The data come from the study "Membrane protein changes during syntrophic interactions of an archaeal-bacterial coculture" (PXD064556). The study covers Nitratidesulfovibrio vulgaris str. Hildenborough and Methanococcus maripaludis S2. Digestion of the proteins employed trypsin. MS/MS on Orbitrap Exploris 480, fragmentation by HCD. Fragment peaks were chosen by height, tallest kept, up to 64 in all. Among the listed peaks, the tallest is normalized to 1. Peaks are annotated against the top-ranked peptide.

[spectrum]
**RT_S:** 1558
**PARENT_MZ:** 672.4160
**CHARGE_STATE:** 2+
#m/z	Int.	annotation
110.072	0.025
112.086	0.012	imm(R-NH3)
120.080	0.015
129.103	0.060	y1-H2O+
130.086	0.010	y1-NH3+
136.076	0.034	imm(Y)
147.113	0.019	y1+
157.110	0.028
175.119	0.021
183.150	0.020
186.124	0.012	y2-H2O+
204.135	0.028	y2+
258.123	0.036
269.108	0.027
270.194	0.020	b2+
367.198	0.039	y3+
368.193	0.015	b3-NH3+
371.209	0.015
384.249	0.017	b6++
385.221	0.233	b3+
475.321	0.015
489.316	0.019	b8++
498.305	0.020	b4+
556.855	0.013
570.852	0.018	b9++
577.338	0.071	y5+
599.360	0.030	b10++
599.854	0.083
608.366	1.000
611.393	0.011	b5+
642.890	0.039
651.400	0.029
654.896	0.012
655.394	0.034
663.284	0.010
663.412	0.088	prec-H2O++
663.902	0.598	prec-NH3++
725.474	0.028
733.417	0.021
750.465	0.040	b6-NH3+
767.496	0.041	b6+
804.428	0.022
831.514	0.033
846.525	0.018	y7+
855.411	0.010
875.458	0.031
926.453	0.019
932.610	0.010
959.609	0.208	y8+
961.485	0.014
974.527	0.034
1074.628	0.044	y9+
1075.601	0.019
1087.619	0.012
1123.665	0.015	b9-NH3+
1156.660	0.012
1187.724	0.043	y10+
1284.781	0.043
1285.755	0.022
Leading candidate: RLDLLRPIYGK 99%
Elemental formula: C62H106N18O15 | Precursor error: +6.6 ppm | Backbone bonds with an ion: 9 of 10 | Source protein: S-adenosylmethionine synthase (metK, Q729A3) | Residues: 350-360 | Taxon: Nitratidesulfovibrio vulgaris | Residues the ladder does not order: P7-I8